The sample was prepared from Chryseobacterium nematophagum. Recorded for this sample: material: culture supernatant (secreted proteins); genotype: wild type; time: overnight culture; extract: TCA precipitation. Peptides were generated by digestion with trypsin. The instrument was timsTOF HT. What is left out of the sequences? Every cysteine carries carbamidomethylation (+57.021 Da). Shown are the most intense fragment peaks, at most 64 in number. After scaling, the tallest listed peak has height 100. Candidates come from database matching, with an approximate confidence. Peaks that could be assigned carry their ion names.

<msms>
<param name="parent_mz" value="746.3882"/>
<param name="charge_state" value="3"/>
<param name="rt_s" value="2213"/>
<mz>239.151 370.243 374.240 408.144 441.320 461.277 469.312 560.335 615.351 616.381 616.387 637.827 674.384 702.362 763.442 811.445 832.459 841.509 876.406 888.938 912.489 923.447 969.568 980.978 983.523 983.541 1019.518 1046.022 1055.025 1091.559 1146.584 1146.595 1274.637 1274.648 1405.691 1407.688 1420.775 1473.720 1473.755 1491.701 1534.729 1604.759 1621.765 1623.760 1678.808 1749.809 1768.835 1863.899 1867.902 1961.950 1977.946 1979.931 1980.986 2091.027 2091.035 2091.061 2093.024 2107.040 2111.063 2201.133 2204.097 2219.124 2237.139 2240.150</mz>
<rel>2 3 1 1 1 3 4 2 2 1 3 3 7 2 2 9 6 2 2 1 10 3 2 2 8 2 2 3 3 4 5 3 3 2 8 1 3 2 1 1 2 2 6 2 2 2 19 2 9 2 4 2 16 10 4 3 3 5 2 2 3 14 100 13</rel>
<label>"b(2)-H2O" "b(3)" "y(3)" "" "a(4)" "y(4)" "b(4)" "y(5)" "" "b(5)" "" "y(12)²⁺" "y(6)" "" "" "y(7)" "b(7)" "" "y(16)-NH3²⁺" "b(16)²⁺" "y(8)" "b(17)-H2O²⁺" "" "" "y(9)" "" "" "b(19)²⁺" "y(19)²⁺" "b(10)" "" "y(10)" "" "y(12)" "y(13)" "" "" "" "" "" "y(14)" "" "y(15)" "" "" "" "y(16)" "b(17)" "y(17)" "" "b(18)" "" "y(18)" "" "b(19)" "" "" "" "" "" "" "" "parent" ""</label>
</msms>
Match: KQLVFSEMGAYATHNVSNIK [secure]
Mods: none
Molecular formula: C99H157N27O30S
Precursor mass error: +5.2 ppm
Bond coverage: 18 of 19
Species: Chryseobacterium nematophagum
Stretches of unproven order: G9-A10